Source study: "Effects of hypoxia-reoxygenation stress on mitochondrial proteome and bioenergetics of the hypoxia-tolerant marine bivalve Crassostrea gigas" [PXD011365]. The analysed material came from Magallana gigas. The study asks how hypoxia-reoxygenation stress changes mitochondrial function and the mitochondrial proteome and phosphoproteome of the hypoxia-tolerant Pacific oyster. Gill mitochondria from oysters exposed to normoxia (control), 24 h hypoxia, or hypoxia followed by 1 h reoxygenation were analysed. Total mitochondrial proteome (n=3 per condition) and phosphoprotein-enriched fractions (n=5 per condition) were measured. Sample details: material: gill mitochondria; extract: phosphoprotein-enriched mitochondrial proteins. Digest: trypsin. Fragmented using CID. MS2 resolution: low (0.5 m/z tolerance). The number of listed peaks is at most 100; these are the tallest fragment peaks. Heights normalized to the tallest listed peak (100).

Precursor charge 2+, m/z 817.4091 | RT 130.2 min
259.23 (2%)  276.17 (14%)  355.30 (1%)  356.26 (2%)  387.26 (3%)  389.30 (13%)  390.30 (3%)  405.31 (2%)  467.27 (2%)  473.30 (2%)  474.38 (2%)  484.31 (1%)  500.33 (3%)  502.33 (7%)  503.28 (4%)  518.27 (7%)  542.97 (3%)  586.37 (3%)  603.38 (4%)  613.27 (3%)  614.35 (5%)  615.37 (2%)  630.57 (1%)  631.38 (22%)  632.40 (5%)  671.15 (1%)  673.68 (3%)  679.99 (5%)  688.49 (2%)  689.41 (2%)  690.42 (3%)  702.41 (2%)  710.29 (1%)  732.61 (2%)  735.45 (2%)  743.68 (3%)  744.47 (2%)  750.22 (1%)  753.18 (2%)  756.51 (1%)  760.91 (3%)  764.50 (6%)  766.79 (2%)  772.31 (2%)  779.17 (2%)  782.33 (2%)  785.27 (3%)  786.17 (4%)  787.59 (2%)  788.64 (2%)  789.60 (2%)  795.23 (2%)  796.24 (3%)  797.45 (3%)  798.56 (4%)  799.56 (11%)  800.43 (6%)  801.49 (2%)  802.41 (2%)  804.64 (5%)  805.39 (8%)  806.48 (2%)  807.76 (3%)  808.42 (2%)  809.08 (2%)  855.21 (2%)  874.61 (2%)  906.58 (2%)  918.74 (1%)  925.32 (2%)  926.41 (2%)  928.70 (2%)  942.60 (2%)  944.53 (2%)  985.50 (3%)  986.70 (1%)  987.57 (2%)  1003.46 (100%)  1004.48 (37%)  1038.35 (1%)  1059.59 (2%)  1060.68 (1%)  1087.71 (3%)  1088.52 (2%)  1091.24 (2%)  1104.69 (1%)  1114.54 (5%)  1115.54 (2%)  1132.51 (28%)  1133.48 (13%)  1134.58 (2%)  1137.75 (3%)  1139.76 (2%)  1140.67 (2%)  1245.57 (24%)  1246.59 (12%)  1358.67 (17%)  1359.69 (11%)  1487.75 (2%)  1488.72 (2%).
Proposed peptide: FQILEPTDEDWLK (99%)
Modifications: none
Monoisotopic mass: 1632.8035 Da
Precursor error: +0.1 ppm
Matched intensity: 68%
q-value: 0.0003
Neutral mass: 1632.804 Da
Order not fixed by the main ion series: F1-Q2, P6-T7, E9-L12
Peak labels: 276.17 = b2, 389.30 = b3, 390.30 = b3 iso1, 502.33 = b4, 603.38 = a5, 613.27 = b5-H2O, 614.35 = b5-NH3, 615.37 = b5-NH3 iso1, 631.38 = b5, 632.40 = b5 iso1, 679.99 = y11^2, 690.42 = y5, 805.39 = y6, 806.48 = y6 iso1, 808.42 = precursor-H2O^2, 926.41 = b8-H2O, 944.53 = b8, 985.50 = y8-H2O, 986.70 = y8-H2O iso1, 1003.46 = y8, 1004.48 = y8 iso1, 1114.54 = y9-H2O, 1132.51 = y9, 1133.48 = y9 iso1, 1245.57 = y10, 1246.59 = y10 iso1, 1358.67 = y11, 1359.69 = y11 iso1, 1487.75 = b12, 1488.72 = b12 iso1